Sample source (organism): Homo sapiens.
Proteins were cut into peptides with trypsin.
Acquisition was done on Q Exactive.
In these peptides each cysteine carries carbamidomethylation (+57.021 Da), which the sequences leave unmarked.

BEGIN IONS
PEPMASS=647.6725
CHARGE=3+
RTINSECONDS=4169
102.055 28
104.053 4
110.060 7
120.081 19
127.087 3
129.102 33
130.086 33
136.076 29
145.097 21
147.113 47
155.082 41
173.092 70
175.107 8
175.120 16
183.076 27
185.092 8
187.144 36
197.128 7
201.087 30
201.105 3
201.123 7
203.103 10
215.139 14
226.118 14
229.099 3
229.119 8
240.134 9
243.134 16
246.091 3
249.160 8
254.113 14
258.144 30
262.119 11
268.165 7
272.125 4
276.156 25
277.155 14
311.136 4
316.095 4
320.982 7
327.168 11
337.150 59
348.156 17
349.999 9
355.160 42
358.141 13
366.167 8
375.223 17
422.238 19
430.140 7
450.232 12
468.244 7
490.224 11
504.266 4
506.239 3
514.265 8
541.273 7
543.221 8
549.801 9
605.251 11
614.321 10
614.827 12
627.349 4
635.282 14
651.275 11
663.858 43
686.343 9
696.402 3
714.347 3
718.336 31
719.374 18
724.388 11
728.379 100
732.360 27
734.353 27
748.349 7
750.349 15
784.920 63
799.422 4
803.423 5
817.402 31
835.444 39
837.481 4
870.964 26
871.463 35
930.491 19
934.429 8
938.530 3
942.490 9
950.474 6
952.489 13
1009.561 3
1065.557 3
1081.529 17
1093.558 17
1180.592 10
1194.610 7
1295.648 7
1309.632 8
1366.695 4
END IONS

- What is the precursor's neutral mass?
  1939.996 Da; that is (m/z − 1.00728) times 3.

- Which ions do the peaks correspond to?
  a1: 102.06
Imm-M: 104.05
y1-H2O: 129.10
y1-NH3: 130.09
y1: 147.11
a2: 173.09
b2-H2O: 183.08
TL-CO internal: 187.14
TL-H2O internal: 197.13
b2: 201.09
PM-CO internal: 201.11
EV-CO internal: 201.12
TL internal: 215.14
PM internal: 229.10
EV internal: 229.12
LE internal: 243.13
b3-H2O: 254.11
y2-H2O: 258.14
b3: 272.13
y2: 276.16
b4-H2O: 355.16
PME internal: 358.14
y3: 375.22
b5-H2O: 468.24
y4: 504.27
EVER internal: 514.27
y9++: 549.80
y10++: 614.32
y10++ isotope: 614.83
y11++: 663.86
y6-H2O: 714.35
b13++: 719.37
y12++: 728.38
y6: 732.36
y13++: 784.92
y14++: 835.44
y15++: 870.96
y15++ isotope: 871.46
y8: 942.49

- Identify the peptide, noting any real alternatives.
  EAATLEVERPLPMEVEK (99%)
Probable co-eluting peptide: TTYLVLDEADR, 2+, precursor 648.33. Ions: y1 175.12, b2 203.10, b3 366.17, y4 490.22, y5 605.25, y6 718.34, y7 817.40, y8 930.49, y9 1093.56